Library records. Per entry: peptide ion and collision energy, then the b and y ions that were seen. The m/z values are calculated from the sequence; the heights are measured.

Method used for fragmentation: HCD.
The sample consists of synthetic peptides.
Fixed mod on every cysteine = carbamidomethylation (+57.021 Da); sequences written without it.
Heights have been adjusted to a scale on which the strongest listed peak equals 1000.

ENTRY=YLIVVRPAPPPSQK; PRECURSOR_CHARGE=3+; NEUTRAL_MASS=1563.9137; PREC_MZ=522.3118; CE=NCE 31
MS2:
(644.890,1000) <y12(2+)>
(588.348,380) <y11(2+)>
(277.155,250) <b2>
(701.432,180) <y13(2+)>
(538.814,130) <y10(2+)>
(645.882,120) <b12(2+)>
(653.362,120) <y6>
(147.113,90) <y1>
(556.309,80) <y5>
(459.256,40) <y4>
(821.452,40) <y8>
(275.171,30) <y2>
(327.184,20) <y6(2+)>
(390.239,20) <b3>
(489.280,20) <y9(2+)>
(1076.621,20) <y10>

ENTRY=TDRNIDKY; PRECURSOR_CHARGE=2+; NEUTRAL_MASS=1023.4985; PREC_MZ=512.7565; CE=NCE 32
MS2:
(715.337,1000) <b6>
(600.310,230) <b5>
(843.432,170) <b7>
(182.081,150) <y1>
(487.226,130) <b4>
(310.176,120) <y2>
(373.183,50) <b3>
(422.220,50) <b7(2+)>
(404.719,40) <y6(2+)>
(425.203,40) <y3>
(358.172,30) <b6(2+)>
(217.082,20) <b2>

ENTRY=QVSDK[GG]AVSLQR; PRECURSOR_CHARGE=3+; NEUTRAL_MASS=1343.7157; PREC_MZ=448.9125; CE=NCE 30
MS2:
(503.294,1000) <y4>
(602.362,360) <y5>
(673.399,150) <y6>
(416.262,140) <y3>
(303.178,100) <y2>
(175.119,80) <y1>
(228.134,30) <b2>
(458.272,30) <y7(2+)>
(301.685,20) <y5(2+)>
(430.193,20) <b4>
(559.302,20) <y9(2+)>
(743.368,20) <b6>

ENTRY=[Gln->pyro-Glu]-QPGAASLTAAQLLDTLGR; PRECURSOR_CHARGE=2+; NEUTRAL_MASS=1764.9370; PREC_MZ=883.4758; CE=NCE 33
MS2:
(337.151,1000) <b4>
(408.188,670) <b5>
(1158.648,630) <y11>
(1057.600,370) <y10>
(1358.764,370) <y13>
(986.563,360) <y9>
(495.220,270) <b6>
(1271.732,270) <y12>
(446.272,260) <y4>
(561.299,240) <y5>
(674.383,200) <y6>
(232.140,190) <y2>
(915.526,190) <y8>
(787.467,160) <y7>
(209.092,110) <b2>
(1429.801,80) <y14>
(345.224,70) <y3>
(709.352,70) <b8>
(175.119,50) <y1>
(851.426,40) <b10>
(266.114,30) <b3>
(608.304,30) <b7>
(1092.568,30) <b12>
(780.389,20) <b9>

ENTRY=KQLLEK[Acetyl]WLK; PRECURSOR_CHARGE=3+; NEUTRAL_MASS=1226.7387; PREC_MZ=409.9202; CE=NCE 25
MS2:
(370.245,1000) <b3>
(616.382,860) <y4>
(745.424,690) <y5>
(446.276,630) <y3>
(483.329,470) <b4>
(147.113,450) <y1>
(260.197,370) <y2>
(308.694,180) <y4(2+)>
(612.372,180) <b5>
(782.477,170) <b6>
(968.556,100) <b7>
(429.758,90) <y6(2+)>
(223.642,70) <y3(2+)>
(257.161,70) <b2>
(391.742,40) <b6(2+)>
(484.782,40) <b7(2+)>
(373.216,30) <y5(2+)>
(858.508,20) <y6>